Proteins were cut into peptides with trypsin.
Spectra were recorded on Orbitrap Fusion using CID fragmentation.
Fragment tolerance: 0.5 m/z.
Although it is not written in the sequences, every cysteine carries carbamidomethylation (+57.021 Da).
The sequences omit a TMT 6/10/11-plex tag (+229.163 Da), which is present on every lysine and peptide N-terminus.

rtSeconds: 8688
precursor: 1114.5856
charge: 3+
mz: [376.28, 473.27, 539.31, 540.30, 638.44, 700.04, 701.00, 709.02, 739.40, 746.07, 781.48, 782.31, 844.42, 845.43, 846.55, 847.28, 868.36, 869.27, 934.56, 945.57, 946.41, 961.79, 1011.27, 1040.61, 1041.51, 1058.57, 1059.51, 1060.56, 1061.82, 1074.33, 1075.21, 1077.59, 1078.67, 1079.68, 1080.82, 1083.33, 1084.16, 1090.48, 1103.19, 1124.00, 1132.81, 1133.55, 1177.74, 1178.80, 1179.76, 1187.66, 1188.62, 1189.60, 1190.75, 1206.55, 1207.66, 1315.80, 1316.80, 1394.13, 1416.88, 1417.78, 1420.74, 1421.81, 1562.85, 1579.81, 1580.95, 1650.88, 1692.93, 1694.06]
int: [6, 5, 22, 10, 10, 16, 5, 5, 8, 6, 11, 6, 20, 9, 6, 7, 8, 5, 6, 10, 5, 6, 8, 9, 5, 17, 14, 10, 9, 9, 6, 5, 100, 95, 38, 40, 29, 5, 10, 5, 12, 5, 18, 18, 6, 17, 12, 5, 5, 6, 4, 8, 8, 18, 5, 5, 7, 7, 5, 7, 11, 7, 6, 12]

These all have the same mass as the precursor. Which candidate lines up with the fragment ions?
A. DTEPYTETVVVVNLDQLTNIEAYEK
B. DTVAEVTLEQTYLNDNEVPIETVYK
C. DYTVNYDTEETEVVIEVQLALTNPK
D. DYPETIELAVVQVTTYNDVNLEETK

B
The b and y ion matches total 4 for A, 18 for B, 4 for C and 7 for D.

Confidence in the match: secure, 99%
Fragment assignments: y1 376.28 | y2 539.31 | y3 638.44 | y4 739.40 | y7 1078.67 | y8 1177.74 | y10 1420.74 | b6 844.42 | b7 945.57 | b8 1058.57 | b9 1187.66 | b10 1315.80 | b11 1416.88 | b12 1579.81 | b13 1692.93 | b15(2+) 961.79 | b17(2+) 1083.33 | b18(2+) 1132.81 | b8-H2O 1040.61 | b12-NH3 1562.85 | b12-H2O(2+) 781.48 | b17-H2O(2+) 1074.33 | y2 M+1 540.30 | b6 M+1 845.43 | b7 M+1 946.41 | b8-H2O M+1 1041.51 | b8 M+1 1059.51 | b9 M+1 1188.62 | b10 M+1 1316.80 | b11 M+1 1417.78 | y10 M+1 1421.81